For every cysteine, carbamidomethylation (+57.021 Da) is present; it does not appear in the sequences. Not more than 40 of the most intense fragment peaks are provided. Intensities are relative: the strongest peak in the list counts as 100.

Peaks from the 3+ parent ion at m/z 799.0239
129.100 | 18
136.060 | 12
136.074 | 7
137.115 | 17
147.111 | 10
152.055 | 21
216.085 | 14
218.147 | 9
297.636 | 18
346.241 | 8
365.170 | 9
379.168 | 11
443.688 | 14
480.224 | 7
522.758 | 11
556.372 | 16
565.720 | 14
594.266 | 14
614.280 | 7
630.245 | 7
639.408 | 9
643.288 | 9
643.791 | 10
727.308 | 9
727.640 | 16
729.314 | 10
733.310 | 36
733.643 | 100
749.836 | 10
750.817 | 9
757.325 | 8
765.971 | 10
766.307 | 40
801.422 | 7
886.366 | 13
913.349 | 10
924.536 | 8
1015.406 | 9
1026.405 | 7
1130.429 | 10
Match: RDHANYEEDENGDIT[Phospho]PIKAK, 99%
Formula: C97H152N29O40P
Calculated monoisotopic mass: 2394.0489 Da
Precursor error: +0.4 ppm
Share of listed intensity explained: 36%
Bond coverage: 11 of 19
Protein: M-phase phosphoprotein 6 (MPHOSPH6, Q99547)
Measured neutral mass: 2394.050 Da
Fragment annotation:
129.100  y1-H2O
136.074  Imm-Y
147.111  y1
218.147  y2
297.636  b5++
346.241  y3
379.168  b6++
443.688  b7++
480.224  b4
556.372  y5
565.720  b9++
594.266  b5
630.245  b10++
639.408  y6-H3PO4
757.325  b6
886.366  b7
924.536  y9-H3PO4
1015.406  b8
1130.429  b9

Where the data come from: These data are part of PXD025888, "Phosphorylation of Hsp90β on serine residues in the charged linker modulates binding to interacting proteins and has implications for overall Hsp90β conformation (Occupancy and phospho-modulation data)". Origin (species): Homo sapiens. Recorded on Orbitrap Fusion.